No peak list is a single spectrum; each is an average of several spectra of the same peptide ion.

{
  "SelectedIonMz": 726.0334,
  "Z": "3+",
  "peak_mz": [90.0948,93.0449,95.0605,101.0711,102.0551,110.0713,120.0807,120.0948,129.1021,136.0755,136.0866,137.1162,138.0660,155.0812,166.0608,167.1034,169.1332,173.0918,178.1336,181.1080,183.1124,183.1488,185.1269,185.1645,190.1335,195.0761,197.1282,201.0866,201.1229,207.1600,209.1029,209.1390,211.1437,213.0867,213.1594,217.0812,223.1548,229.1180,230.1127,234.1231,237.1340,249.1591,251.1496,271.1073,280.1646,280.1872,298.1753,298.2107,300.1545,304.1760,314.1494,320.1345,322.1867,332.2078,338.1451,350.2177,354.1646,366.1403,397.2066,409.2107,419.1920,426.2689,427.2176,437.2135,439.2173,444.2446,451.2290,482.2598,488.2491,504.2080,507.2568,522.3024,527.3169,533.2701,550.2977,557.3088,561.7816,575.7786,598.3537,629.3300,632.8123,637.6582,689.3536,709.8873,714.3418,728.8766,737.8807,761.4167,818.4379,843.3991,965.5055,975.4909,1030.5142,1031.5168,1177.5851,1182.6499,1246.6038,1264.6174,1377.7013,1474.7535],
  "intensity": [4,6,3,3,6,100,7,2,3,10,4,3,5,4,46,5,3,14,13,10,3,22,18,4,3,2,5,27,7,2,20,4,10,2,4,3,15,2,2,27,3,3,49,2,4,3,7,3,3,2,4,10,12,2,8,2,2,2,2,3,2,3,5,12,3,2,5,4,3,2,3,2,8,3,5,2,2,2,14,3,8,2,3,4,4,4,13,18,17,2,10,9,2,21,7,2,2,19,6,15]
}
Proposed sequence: IHAEVPLSEM[Carbamidomethyl]FGYATQLR[Carbamidomethyl] (confidence 60%); or another sequence or form (confidence 40%)
Interpreted peaks:
- 110.0713: immonium H
- 251.1496: b2
- 223.1548: a2
- 437.2135: int(HAEV)
- 322.1867: b3
- 136.0755: immonium Y
- 320.1345: int(HAE-H2O)
- 338.1451: int(HAE)
- 298.1753: int(PLS)
- 120.0807: immonium F
- 102.0551: immonium E
- 550.2977: b5
- 451.2290: b4
- 427.2176: int(PLSE)
- 280.1646: int(PLS-H2O)
- 300.1545: int(AEV)
- 101.0711: immonium Q
- 629.3300: b6-H2O
- 557.3088: y4-NH3
- 304.1760: b3-H2O
- 843.3991: b15-H2O++
- 522.3024: a5
- 397.2066: int(AEVP)

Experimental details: Taxonomy: Escherichia coli. Fragmentation = HCD.